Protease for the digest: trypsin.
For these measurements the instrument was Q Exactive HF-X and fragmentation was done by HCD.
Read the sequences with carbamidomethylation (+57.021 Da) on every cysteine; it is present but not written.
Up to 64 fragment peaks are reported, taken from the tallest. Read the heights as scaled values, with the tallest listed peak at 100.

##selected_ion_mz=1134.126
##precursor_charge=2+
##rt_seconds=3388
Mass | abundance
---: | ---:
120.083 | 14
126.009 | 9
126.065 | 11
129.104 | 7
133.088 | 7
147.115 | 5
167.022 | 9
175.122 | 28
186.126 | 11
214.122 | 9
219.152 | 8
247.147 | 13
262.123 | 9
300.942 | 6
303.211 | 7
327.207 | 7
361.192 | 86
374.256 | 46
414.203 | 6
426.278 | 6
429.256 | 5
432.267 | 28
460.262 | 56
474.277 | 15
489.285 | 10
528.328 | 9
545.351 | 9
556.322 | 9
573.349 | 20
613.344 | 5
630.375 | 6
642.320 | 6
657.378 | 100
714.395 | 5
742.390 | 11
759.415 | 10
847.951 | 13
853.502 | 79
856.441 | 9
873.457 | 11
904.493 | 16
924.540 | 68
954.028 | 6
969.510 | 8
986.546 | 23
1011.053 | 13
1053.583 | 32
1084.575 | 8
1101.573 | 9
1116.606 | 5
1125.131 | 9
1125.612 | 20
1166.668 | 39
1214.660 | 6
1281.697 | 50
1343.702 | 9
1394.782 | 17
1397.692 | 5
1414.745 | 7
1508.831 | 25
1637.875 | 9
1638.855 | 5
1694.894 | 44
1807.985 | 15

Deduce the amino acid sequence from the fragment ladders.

Converting the precursor at m/z 1134.126 (2+) to neutral mass gives 2266.237 Da.

y ladder, starting at 19.018 for water plus a proton, read from the C-terminus:
y1 175.122: +156.104 = R
y3 374.256: +199.134 = tentatively A + K, order unknown
y4 489.285: +115.029 = D
y6 657.378: +168.093 = tentatively A + P, order unknown
y8 853.502: +196.124 = tentatively P + V, order unknown
y9 924.540: +71.038 = A
y10 1053.583: +129.043 = E
y11 1166.668: +113.085 = L/I
y12 1281.697: +115.029 = D
y13 1394.782: +113.085 = L/I
y14 1508.831: +114.049 = N
y15 1637.875: +129.044 = E
y16 1694.894: +57.019 = G
y17 1807.985: +113.091 = L/I
Between the last y ion and the whole peptide (MH+): 459.26 = unidentified residues

Beginning at a proton (1.007), read the b ions from the N-terminus:
b2 247.147: +246.140 = tentatively F + V, order unknown
b3 361.192: +114.045 = N
b4 460.262: +99.070 = V
b5 573.349: +113.087 = L/I
b6 630.375: +57.026 = G
b7 759.415: +129.040 = E
b8 873.457: +114.042 = N
b9 986.546: +113.089 = L/I
b10 1101.573: +115.027 = D
b11 1214.660: +113.087 = L/I
b12 1343.702: +129.042 = E
b13 1414.745: +71.043 = A

Combined: [gap 246.140]NVLGENLDLEA[gap 196.124][gap 168.093]D[gap 199.134]R. These steps give only the mass of each gap. L stands for leucine or isoleucine, which have the same mass.

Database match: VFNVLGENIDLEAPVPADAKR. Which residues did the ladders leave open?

VF accounts for the 246.140 gap (calc. 246.137).
PV accounts for the 196.124 gap (calc. 196.121).
PA accounts for the 168.093 gap (calc. 168.090).
AK accounts for the 199.134 gap (calc. 199.132).
Its calculated mass is 2266.196 Da, and the precursor gives 2266.237.

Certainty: very high, 99%
Peaks accounted for:
175.12  y1
374.26  y3
489.29  y4
657.38  y6
853.50  y8
924.54  y9
1053.58  y10
1166.67  y11
1281.70  y12
1394.78  y13
1508.83  y14
1637.88  y15
1694.89  y16
847.95  y16++
1807.99  y17
904.49  y17++
954.03  y18++
1011.05  y19++
247.15  b2
361.19  b3
460.26  b4
573.35  b5
630.38  b6
759.42  b7
873.46  b8
986.55  b9
1101.57  b10
1214.66  b11
1343.70  b12
1414.75  b13
556.32  b5-NH3
613.34  b6-NH3
742.39  b7-NH3
969.51  b9-NH3
219.15  a2
432.27  a4
545.35  a5
1125.61  parent-NH3++
186.13  int(NV-CO)
214.12  int(NV)
262.12  int(FN)
327.21  int(NVL)
414.20  int(LGEN)
474.28  int(FNVL)
120.08  Imm-F